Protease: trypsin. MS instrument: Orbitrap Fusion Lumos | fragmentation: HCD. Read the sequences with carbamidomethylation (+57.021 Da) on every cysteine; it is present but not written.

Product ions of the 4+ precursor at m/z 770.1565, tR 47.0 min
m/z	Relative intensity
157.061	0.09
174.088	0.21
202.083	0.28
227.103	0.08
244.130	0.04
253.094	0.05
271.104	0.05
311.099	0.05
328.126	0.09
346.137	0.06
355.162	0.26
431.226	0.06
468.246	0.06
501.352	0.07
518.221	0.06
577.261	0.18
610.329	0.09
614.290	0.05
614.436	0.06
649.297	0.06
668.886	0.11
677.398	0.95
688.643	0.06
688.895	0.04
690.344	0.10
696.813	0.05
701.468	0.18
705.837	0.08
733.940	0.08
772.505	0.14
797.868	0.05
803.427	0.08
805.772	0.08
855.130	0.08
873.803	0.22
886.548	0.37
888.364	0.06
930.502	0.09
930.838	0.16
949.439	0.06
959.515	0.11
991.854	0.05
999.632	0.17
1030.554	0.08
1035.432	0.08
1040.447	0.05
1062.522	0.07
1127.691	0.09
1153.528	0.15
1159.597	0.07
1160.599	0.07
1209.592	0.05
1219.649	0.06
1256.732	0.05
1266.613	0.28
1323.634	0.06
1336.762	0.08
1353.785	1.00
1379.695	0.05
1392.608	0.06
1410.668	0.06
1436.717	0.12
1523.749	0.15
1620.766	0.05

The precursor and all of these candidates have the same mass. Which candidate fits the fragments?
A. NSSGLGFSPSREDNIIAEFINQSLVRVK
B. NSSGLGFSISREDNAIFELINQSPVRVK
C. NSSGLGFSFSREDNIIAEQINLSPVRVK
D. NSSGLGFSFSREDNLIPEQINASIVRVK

D; NSSGLGFSFSREDNLIPEQINASIVRVK.

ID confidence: 0.99
Matched peaks:
174.09	a_2
202.08	b_2
227.10	int(PE)
271.10	b_3-H2O
328.13	b_4-H2O
346.14	b_4
355.16	int(PEQ)
468.25	int(IPEQ)
501.35	y_4
614.44	y_5
668.89	y_12-NH3 2+
677.40	y_12 2+
701.47	y_6
733.94	y_13 2+
772.51	y_7
797.87	b_15-NH3 2+
805.77	y_21 3+
873.80	y_23 3+
886.55	y_8
930.50	y_25 3+
930.84	y_25 3+ 13C
959.52	y_26 3+
999.63	y_9
1127.69	y_10
1256.73	y_11
1336.76	y_12-NH3
1353.79	y_12
Probable co-eluting peptide: RDENVCNFLEGGLLIGGSDNK (3+), giving y_6 577.26, b_5 614.29, y_7 690.34, y_8 803.43, b_7 888.36, y_11 1030.55, b_8 1035.43, y_12 1159.60